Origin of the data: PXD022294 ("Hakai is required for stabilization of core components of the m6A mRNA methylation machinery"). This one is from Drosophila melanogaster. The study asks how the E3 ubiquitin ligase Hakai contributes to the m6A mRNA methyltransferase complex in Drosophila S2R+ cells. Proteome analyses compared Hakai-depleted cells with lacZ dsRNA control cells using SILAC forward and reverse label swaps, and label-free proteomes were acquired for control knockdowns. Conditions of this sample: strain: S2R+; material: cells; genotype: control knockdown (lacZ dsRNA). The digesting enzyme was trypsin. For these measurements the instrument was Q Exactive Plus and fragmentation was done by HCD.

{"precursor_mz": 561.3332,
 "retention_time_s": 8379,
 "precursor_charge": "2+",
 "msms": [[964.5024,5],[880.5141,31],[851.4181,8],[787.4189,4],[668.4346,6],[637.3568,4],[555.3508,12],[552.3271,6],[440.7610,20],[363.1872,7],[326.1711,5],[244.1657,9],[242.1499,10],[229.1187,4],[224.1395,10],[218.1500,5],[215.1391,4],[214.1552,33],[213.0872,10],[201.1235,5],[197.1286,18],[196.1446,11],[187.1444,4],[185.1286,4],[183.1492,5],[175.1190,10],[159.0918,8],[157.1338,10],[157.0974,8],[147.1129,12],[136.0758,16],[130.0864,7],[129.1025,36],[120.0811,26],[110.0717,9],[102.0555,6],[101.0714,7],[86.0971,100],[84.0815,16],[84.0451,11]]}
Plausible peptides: {"QLPDLPLTPK": 0.99}
Monoisotopic mass: 1120.6492 Da
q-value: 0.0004
Neutral mass: 1120.652 Da
Peak annotations:
m/z 86.0971: immonium L/I
m/z 129.1025: y1-H2O
m/z 214.1552: a2
m/z 880.5141: y8
m/z 440.7610: y8 2+
m/z 197.1286: int LT-H2O
m/z 84.0815: immonium K-NH3
m/z 147.1129: y1
m/z 555.3508: y5
m/z 84.0451: immonium Q-NH3
m/z 224.1395: b2-H2O
m/z 242.1499: b2
m/z 213.0872: int PD
m/z 244.1657: y2
m/z 130.0864: y1-NH3
m/z 101.0714: a1
m/z 668.4346: y6
m/z 552.3271: parent-H2O 2+
m/z 201.1235: int DL-CO
m/z 326.1711: int LPD
m/z 187.1444: int LT-CO
m/z 637.3568: int PDLPLT
m/z 215.1391: int LT
m/z 229.1187: int DL